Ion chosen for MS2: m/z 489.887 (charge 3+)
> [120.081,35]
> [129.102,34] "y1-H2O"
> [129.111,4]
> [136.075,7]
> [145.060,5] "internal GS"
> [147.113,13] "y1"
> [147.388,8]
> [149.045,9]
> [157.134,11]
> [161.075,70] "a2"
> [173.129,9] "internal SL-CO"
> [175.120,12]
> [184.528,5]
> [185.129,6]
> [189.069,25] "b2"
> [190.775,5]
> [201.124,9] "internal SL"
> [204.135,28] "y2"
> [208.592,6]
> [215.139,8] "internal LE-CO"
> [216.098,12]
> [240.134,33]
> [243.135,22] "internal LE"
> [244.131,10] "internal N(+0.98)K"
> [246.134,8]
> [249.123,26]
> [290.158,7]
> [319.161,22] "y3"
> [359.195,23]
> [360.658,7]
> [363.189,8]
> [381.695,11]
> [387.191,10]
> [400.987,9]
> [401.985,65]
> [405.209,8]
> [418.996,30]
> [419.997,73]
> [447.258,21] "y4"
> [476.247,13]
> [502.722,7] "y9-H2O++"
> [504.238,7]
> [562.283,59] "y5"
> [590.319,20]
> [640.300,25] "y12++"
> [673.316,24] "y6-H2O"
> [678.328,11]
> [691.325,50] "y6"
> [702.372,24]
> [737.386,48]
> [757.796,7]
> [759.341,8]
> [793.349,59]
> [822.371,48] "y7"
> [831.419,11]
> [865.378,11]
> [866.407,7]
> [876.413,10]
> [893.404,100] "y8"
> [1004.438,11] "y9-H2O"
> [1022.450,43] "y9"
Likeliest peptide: GMGSLEAMEN(+0.98)KDGK
Certainty: 99%
PTMs: deamidation on N10 | Formula: C58H98N16O24S2 | Monoisotopic mass: 1466.6381 Da | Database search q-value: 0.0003 | Order taken from the database: G1-M2, G3-L5

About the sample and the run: Species in the dataset: Spodoptera frugiperda and Trichoplusia ni. Sample conditions: strain: High Five; material: cells; extract: tryptic peptides, high pH reversed-phase prefractionated; method: MaxQuant Andromeda peak list, HCD FTMS. Proteolysis: trypsin. Processing: isotope clusters collapsed and converted to charge 1; other peaks left as measured.